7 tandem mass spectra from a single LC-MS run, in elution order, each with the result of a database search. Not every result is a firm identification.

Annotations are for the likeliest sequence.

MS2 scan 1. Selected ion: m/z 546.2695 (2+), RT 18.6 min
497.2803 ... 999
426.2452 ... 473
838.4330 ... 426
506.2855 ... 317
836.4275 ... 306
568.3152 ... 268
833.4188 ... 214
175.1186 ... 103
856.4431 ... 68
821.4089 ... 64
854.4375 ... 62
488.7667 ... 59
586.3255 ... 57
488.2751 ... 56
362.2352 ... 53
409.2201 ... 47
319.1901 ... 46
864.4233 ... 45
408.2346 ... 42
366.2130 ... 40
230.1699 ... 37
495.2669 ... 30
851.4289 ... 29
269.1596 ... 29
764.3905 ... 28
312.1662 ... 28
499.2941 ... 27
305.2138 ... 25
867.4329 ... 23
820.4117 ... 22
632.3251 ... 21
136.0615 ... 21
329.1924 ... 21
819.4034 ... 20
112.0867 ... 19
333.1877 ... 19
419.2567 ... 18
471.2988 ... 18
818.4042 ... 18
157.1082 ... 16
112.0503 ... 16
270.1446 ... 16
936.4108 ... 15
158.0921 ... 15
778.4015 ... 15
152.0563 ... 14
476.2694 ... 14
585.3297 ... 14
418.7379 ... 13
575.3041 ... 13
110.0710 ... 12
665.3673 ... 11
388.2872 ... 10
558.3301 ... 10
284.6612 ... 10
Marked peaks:
175.1186  y1+
329.1924  y3+
426.2452  y4+
362.2352  b1+
499.2941  b2+
157.1082  y1-H2O+
158.0921  y1-NH3+
312.1662  y3-NH3+
408.2346  y4-H2O+
409.2201  y4-NH3+
495.2669  y5-H3PO4+
632.3251  y6-H3PO4+
568.3152  b3-H3PO4+
665.3673  b4-H3PO4+
333.1877  b4-H3PO4++
471.2988  a2+
497.2803  parent-H3PO4++
110.0710  Imm-H
112.0867  Imm-R-NH3
305.2138  cleaved tag
Plausible peptides:
1) [+304.2071]-GHS[+79.9663]PPGR	99%
Molecular formula: C37[13C]7H72N13[15N]2O15P
Mass error: -0.1 ppm
Cleavages seen: 5 of 6
Taxon: Mus musculus
Neutral mass: 1090.524 Da

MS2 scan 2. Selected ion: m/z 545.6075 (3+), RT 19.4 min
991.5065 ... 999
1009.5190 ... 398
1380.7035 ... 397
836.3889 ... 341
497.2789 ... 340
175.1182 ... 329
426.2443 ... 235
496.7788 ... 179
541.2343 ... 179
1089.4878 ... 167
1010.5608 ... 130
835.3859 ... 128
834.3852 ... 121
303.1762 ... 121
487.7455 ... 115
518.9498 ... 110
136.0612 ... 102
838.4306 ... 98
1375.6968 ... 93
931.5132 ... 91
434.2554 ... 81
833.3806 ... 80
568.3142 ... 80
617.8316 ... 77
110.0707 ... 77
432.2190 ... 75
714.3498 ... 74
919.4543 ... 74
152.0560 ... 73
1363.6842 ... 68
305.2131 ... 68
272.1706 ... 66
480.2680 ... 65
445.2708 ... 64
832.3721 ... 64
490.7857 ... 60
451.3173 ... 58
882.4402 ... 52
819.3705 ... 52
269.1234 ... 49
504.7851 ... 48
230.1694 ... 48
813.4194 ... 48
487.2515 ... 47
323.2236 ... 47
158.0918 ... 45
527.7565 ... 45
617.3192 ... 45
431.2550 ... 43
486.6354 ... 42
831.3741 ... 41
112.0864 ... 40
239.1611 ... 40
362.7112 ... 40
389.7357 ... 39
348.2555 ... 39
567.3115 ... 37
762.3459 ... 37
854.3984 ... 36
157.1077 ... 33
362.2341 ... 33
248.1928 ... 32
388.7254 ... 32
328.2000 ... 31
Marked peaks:
175.1182  y1+
303.1762  y2+
432.2190  y3+
714.3498  y7+
813.4194  y8+
328.2000  b3++
157.1077  y1-H2O+
158.0918  y1-NH3+
882.4402  y9-H3PO4+
362.7112  b4-H3PO4++
504.7851  b8-H3PO4++
617.8316  b10-H3PO4++
110.0707  Imm-H
112.0864  Imm-R-NH3
305.2131  cleaved tag
Plausible peptides:
1) [+304.2071]-RGHS[+79.9663]VGGAPEQR	90%
Molecular formula: C58[13C]7H109N22[15N]2O23P
Mass error: -0.2 ppm
Cleavages seen: 6 of 11
Taxon: Mus musculus
Neutral mass: 1633.801 Da

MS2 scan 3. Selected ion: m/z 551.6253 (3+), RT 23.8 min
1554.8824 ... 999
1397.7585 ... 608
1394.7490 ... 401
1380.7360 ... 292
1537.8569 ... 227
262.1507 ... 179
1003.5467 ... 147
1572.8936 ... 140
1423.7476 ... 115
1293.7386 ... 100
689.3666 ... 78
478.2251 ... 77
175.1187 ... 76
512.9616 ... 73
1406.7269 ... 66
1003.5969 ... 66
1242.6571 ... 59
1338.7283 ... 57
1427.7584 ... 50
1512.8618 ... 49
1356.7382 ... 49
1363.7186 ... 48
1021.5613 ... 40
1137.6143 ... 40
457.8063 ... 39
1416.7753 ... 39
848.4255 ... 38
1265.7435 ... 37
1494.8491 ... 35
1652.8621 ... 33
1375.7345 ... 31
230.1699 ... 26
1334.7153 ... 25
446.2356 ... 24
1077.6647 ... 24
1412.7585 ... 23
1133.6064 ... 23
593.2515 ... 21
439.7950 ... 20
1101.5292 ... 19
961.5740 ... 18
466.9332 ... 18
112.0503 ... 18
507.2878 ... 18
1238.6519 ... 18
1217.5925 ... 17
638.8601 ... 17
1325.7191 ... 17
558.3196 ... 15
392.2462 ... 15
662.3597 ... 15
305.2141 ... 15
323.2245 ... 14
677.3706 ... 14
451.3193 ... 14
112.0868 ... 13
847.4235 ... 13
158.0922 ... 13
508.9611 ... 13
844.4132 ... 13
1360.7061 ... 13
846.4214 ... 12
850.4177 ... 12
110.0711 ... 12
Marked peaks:
175.1187  y1+
262.1507  y2+
478.2251  y4+
593.2515  y5+
158.0922  y1-NH3+
1077.6647  b4-H3PO4+
1293.7386  b6-H3PO4+
1652.8621  parent+
112.0868  Imm-R-NH3
305.2141  cleaved tag
Plausible peptides:
1) [+304.2071]-K[+304.2071]S[+79.9663]RDSESR	90%
Molecular formula: C52[13C]14H116N17[15N]4O25P
Mass error: +0.0 ppm
Cleavages seen: 4 of 7
Taxon: Mus musculus
Neutral mass: 1651.854 Da

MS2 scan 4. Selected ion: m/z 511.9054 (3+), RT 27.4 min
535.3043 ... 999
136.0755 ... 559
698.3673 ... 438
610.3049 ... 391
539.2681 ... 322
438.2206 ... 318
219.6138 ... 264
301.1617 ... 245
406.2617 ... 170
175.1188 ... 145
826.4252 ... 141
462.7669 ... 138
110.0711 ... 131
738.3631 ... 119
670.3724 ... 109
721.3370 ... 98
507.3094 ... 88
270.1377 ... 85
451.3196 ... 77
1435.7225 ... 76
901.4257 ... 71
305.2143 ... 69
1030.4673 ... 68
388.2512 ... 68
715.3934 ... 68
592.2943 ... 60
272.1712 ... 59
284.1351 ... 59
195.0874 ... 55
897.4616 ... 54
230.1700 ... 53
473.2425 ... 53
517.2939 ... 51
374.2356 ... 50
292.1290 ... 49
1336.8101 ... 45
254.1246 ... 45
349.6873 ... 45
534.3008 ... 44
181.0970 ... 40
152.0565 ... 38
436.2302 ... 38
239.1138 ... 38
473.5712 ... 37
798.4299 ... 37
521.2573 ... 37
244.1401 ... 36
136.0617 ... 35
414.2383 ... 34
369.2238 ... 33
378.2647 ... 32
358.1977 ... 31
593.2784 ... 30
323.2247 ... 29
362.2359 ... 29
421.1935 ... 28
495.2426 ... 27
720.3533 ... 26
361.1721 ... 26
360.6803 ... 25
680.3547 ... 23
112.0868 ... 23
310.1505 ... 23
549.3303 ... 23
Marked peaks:
175.1188  y1+
406.2617  b1+
535.3043  b2+
698.3673  b3+
826.4252  b4+
897.4616  b5+
244.1401  y2-H3PO4+
301.1617  y3-H3PO4+
438.2206  y4-H3PO4+
219.6138  y4-H3PO4++
539.2681  y5-H3PO4+
270.1377  y5-H3PO4++
610.3049  y6-H3PO4+
738.3631  y7-H3PO4+
901.4257  y8-H3PO4+
1030.4673  y9-H3PO4+
517.2939  b2-H2O+
680.3547  b3-H2O+
378.2647  a1+
507.3094  a2+
670.3724  a3+
798.4299  a4+
195.0874  int(HG)
239.1138  int(TH)
292.1290  int(YQ)
310.1505  int(ATH)
110.0711  Imm-H
112.0868  Imm-R-NH3
136.0755  Imm-Y
305.2143  cleaved tag
Plausible peptides:
1) [+304.2071]-TEYQATHGS[+79.9663]R	99%
Molecular formula: C55[13C]7H98N17[15N]2O24P
Mass error: -0.1 ppm
Cleavages seen: 6 of 9
Taxon: Mus musculus
Neutral mass: 1532.694 Da

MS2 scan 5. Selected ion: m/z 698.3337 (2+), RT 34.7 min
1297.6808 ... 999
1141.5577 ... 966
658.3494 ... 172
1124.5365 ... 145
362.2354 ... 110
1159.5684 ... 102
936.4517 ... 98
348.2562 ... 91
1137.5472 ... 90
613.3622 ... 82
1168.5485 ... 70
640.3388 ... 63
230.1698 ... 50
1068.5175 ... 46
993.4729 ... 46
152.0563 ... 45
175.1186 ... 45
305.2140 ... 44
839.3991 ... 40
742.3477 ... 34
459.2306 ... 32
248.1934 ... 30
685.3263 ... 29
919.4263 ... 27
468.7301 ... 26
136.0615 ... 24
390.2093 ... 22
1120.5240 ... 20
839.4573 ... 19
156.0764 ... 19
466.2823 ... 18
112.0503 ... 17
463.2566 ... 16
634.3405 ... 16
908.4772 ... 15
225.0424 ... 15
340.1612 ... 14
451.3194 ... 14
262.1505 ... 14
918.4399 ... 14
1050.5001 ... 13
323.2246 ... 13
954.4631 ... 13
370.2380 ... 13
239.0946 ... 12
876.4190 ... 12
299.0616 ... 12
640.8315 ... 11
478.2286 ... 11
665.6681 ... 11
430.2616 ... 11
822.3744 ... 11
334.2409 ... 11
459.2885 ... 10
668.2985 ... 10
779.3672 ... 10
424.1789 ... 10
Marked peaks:
175.1186  y1+
262.1505  y2+
390.2093  y3+
362.2354  b1+
459.2885  b2+
613.3622  b4+
839.4573  b6+
459.2306  y4-H3PO4+
685.3263  y6-H3PO4+
742.3477  y7-H3PO4+
839.3991  y8-H3PO4+
936.4517  y9-H3PO4+
468.7301  y9-H3PO4++
908.4772  b7-H3PO4+
334.2409  a1+
305.2140  cleaved tag
Plausible peptides:
1) [+304.2071]-GPPGPES[+79.9663]QSR	90%
Molecular formula: C49[13C]7H92N15[15N]2O22P
Mass error: +0.9 ppm
Cleavages seen: 7 of 9
Taxon: Mus musculus
Neutral mass: 1394.653 Da

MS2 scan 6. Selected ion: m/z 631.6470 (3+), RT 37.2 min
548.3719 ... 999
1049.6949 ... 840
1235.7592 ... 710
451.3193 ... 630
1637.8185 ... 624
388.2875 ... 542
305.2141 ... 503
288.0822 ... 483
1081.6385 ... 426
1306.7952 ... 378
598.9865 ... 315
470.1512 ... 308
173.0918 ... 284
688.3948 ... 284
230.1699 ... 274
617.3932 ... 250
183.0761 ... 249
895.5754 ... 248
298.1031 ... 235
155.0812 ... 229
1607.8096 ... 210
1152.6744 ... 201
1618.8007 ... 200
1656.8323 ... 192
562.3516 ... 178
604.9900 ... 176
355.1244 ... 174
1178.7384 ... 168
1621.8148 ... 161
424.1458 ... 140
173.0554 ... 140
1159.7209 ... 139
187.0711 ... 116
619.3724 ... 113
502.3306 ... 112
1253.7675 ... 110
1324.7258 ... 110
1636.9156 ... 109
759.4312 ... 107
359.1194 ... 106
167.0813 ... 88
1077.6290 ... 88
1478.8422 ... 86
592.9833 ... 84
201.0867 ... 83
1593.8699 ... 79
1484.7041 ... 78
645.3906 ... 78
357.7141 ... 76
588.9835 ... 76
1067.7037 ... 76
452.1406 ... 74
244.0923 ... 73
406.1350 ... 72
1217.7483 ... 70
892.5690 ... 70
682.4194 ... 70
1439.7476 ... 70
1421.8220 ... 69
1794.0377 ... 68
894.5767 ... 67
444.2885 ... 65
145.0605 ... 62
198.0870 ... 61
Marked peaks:
451.3193  y1+
645.3906  b3+
562.3516  y2-H2O+
357.7141  b4-H3PO4++
617.3932  a3+
598.9865  parent-H3PO4+++
305.2141  cleaved tag
Plausible peptides:
1) [+304.2071]-RPSS[+79.9663]GGEEEEK[+304.2071]	80%
2) [+304.2071]-RPS[+79.9663]SGGEEEEK[+304.2071]	10%
The doubt is over which residue is modified.
Taxon: Mus musculus
Neutral mass: 1891.919 Da

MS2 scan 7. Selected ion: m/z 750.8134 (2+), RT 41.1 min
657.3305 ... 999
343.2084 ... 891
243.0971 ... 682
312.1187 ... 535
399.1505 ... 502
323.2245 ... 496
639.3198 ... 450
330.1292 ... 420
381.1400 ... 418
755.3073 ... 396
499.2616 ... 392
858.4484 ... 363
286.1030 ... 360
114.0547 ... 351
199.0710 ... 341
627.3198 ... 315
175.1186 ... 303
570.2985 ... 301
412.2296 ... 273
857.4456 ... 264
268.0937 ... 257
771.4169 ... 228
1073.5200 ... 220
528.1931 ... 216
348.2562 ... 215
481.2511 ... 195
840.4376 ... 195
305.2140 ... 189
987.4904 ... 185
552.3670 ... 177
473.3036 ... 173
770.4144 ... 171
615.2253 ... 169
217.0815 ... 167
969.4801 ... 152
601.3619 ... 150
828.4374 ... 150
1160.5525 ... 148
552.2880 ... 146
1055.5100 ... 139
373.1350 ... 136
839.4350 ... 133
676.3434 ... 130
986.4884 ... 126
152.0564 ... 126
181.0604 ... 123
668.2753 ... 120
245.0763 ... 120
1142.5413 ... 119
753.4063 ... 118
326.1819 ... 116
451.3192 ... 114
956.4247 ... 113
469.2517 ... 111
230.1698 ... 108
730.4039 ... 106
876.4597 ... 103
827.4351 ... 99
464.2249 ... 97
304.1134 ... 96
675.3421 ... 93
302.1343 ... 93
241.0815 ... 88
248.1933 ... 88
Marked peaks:
175.1186  y1+
343.2084  y3+
668.2753  y6+
755.3073  y7+
114.0547  b1+
243.0971  b2+
330.1292  b3+
326.1819  y3-NH3+
412.2296  y4-H3PO4+
499.2616  y5-H3PO4+
570.2985  y6-H3PO4+
657.3305  y7-H3PO4+
770.4144  y8-H3PO4+
857.4456  y9-H3PO4+
986.4884  y10-H3PO4+
1073.5200  y11-H3PO4+
1160.5525  y12-H3PO4+
312.1187  b3-H2O+
399.1505  b4-H2O+
528.1931  b5-H2O+
615.2253  b6-H2O+
302.1343  a3+
199.0710  int(ES-H2O)
217.0815  int(ES)
286.1030  int(ESS-H2O)
304.1134  int(ESS)
Plausible peptides:
1) [+42.0106]-AESSESLSASS[+79.9663]PAR	98%
Molecular formula: C56H94N17O29P
Mass error: -1.2 ppm
Cleavages seen: 7 of 13
Taxon: Mus musculus
Neutral mass: 1499.612 Da

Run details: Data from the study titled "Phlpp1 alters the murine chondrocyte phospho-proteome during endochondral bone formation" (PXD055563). organism=Mus musculus. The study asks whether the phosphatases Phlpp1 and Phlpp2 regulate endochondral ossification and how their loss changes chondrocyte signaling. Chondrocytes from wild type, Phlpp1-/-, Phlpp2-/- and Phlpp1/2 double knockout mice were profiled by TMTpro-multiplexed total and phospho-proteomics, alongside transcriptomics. Protein cleavage by trypsin. The instrument was Orbitrap Fusion Lumos.